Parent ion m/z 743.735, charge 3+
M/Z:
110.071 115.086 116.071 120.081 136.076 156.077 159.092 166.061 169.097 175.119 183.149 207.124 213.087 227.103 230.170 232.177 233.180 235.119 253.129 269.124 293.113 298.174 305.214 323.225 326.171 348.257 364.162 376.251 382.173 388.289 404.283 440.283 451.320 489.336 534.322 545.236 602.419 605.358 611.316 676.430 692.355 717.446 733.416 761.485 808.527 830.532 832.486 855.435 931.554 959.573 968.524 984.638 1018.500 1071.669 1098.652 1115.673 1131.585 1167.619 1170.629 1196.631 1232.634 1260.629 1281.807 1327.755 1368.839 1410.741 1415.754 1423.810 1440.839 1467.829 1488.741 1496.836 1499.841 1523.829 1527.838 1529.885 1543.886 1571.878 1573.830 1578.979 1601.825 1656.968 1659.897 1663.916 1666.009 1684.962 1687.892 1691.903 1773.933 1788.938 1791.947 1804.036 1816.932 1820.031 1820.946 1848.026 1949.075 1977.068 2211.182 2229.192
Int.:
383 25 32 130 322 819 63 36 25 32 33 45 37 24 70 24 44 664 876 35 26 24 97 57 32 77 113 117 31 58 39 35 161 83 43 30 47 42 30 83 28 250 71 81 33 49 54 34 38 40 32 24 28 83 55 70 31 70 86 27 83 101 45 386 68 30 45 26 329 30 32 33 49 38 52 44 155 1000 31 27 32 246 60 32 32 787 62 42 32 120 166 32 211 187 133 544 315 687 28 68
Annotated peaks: y1 = 156.08; y2 = 253.13; y3 = 382.17; y4 = 545.24; b1 = 376.25; b2 = 489.34; b3 = 602.42; b4 = 717.45; b5 = 830.53; b6 = 959.57; b7 = 1115.67; b9 = 1327.76; b10 = 1440.84; b11 = 1571.88; b12 = 1684.96; b13 = 1848.03; b14 = 1977.07; y2-H2O = 235.12; y3-H2O = 364.16; b7-NH3 = 1098.65; b10-NH3 = 1423.81; a1 = 348.26; a11 = 1543.89; a12 = 1656.97; a13 = 1820.03; a14 = 1949.08; parent = 2229.19; int PD = 213.09; int EP = 227.10; int YE = 293.11; int PDL = 326.17; imm H = 110.07; imm Y = 136.08; cleaved tag = 305.21
Sequences that fit:
1) [TMTpro]-AILDIERPDLMIYEPH [secure]
Monoisotopic mass: 2228.1836 Da; Intensity explained: 72%; Cleavages seen: 14 of 15; Precursor neutral mass: 2228.183 Da; Order not fixed by the main ion series: P8-D9

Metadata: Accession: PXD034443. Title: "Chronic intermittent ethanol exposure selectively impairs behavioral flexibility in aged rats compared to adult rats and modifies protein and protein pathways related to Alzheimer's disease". The sample was prepared from Rattus norvegicus. Sample details: material: hippocampus; time: aged (70 weeks old at start); tmt mix: ethanol gavage and water gavage rats; fraction: 23. The protease used was trypsin. Source instrument: Q Exactive HF.